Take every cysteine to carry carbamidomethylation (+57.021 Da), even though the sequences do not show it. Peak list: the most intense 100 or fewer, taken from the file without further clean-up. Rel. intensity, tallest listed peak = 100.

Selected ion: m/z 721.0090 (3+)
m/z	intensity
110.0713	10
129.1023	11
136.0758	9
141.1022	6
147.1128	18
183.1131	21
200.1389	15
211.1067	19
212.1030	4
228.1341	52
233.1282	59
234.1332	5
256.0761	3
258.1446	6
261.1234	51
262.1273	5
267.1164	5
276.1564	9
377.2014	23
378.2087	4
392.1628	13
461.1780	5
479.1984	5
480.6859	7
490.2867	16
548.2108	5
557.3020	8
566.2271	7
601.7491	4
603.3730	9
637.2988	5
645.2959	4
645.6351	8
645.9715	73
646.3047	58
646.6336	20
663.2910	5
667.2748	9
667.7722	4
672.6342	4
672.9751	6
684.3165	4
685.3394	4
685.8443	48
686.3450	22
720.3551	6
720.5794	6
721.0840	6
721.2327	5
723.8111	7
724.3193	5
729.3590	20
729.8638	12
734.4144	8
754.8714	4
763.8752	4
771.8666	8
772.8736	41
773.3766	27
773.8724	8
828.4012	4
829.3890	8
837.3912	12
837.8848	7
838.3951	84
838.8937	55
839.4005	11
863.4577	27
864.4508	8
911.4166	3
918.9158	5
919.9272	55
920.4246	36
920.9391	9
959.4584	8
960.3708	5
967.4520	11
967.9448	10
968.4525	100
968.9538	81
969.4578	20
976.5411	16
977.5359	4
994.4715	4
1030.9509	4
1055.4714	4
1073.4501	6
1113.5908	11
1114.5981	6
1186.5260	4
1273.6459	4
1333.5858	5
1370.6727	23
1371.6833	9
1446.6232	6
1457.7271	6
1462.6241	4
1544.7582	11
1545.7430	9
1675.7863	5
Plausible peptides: none found
Precursor neutral mass: 2160.005 Da

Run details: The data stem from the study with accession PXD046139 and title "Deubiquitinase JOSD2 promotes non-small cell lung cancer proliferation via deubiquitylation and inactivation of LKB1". This one is from Homo sapiens. Sample details: material: cell lysate affinity pull-down. Protease for the digest: trypsin. Instrument: Q Exactive Plus; fragmentation: HCD.